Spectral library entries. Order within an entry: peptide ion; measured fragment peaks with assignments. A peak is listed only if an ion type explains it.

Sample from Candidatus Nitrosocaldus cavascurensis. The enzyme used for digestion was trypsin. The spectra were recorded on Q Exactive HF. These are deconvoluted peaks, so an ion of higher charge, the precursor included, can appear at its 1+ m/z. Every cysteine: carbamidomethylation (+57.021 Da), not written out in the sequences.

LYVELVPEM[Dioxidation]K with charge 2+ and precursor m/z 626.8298
129.102 8 y1-H2O
130.086 5 y1-NH3
136.076 100 Imm-Y
147.113 12 y1
201.123 6 int. VE-CO
229.118 12 int. VE
249.160 50 a2
277.155 32 b2
310.142 15 y2
342.202 9 int. VEL
376.223 5 b3
390.132 7 int. PEM[Dioxidation]
505.264 5 b4
518.229 3 y4-H2O
536.238 95 y4
635.305 17 y5
748.391 7 y6
859.425 3 y7-H2O
877.434 13 y7
976.505 39 y8
Est. probability: 90%